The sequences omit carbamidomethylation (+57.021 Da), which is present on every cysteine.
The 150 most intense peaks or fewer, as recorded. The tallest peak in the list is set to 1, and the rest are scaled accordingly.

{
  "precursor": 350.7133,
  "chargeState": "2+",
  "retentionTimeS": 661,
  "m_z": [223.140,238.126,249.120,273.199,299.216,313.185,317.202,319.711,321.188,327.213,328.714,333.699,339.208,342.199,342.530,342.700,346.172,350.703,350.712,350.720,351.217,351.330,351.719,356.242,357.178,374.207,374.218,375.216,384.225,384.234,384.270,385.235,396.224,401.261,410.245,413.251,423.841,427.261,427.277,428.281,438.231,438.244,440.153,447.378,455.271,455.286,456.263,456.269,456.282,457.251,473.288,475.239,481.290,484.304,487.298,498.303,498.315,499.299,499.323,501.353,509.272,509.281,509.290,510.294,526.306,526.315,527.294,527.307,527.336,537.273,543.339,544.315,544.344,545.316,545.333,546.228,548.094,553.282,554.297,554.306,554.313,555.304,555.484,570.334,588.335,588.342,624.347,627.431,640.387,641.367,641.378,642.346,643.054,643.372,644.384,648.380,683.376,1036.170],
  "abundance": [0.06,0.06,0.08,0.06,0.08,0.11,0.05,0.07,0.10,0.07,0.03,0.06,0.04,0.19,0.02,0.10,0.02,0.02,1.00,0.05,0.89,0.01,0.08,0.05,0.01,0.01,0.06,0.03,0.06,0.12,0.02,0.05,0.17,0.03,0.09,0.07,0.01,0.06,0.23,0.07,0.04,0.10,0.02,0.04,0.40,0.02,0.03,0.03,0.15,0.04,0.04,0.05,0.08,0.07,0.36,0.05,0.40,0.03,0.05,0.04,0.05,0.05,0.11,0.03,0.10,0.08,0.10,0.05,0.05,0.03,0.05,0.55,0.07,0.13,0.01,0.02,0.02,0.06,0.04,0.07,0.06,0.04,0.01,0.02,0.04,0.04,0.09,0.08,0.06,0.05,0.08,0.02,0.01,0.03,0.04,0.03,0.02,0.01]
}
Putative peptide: RGIGAAR, very high
Mods: none
Formula: C28H53N13O8
Precursor error: -2.8 ppm
Matched intensity: 61%
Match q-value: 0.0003
Measured neutral mass: 699.412 Da
Order taken from the database: none
Interpreted peaks: precursor++ 350.712; precursor++ iso1 351.217; y6 544.315; a6 498.315; b5 455.271; y5 487.298; a5 427.277; precursor-NH3++ 342.199; y6 iso1 545.316; b4 384.234; internal-IGAA 313.185; b6 526.306; b5-NH3 438.244; precursor-NH3++ iso1 342.700; y6-NH3 527.294; precursor++ iso2 351.719; a3 299.216; b3 327.213; a5 iso1 428.281; y4 374.218; a4 356.242; b6-NH3 509.281; b6 iso1 527.307; b4 iso1 385.235; a6 iso1 499.323

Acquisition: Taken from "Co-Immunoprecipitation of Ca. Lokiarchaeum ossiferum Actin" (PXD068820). Species of origin: Candidatus Lokiarchaeum ossiferum. Recorded for this sample: material: formaldehyde-crosslinked cell lysate; treatment: anti-Lokiactin antibody pull-down; extract: immunoprecipitation, on-bead digest. Proteolysis: trypsin. Acquired on timsTOF HT.